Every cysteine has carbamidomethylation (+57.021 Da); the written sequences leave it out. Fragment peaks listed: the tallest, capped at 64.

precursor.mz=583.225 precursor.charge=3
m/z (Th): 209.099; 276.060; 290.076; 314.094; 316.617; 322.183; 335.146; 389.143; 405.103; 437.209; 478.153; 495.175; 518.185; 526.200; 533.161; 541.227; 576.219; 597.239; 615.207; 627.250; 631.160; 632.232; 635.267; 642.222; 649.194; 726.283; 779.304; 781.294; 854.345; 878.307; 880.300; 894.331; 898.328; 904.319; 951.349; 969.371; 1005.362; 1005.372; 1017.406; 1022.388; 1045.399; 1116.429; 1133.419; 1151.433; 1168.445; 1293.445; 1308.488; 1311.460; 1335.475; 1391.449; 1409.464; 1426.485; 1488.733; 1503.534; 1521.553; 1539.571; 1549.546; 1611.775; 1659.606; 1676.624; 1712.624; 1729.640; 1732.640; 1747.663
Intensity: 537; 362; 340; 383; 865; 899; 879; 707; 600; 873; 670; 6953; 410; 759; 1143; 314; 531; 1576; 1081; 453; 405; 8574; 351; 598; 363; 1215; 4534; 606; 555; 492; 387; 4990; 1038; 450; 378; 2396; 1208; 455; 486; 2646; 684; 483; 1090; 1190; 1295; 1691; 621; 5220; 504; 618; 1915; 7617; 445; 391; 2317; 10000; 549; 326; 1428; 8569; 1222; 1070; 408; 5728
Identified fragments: b2 (209.099), y4++ (316.617), b3 (322.183), y2 (335.146), DCE internal (405.103), b4 (437.209), y3-NH3 (478.153), y3 (495.175), LDCE internal (518.185), DCEQ internal (533.161), y8++ (576.219), b5 (597.239), y4-NH3 (615.207), b10++ (627.250), y4 (632.232), b6 (726.283), y5 (779.304), b7 (854.345), y6 (894.331), b8-H2O (951.349), b8 (969.371), y7-NH3 (1005.362), y7 (1022.388), b9 (1116.429), y8-H2O (1133.419), y8 (1151.433), y9-H2O (1293.445), y9 (1311.460), y10-NH3 (1409.464), y10 (1426.485), y11-H2O (1521.553), y11 (1539.571), y12-NH3 (1659.606), y12 (1676.624), precursor (1747.663)
ID: AHLDCEQDFHCCR (99%)
Mods: only the fixed ones | Elemental formula: C69H102N24O24S3 | Theoretical neutral mass: 1746.6661 Da | Backbone bonds with an ion: 11 of 12 | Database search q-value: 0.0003 | Source protein: WAP four-disulfide core domain 16 (Wfdc16, A2A5H4) | Taxon: Mus musculus | Residues the ladder does not order: C12-R13

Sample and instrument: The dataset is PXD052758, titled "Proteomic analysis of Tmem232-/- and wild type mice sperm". Taxon: Mus musculus. Conditions of this sample: material: sperm from caudal epididymis; time: 8 weeks old; multiplexed genotypes: Tmem232 knockout and wild type. The digest was prepared with trypsin. Data were collected on timsTOF Pro. Fragment peaks have been charge-reduced to 1+ wherever their charge could be determined.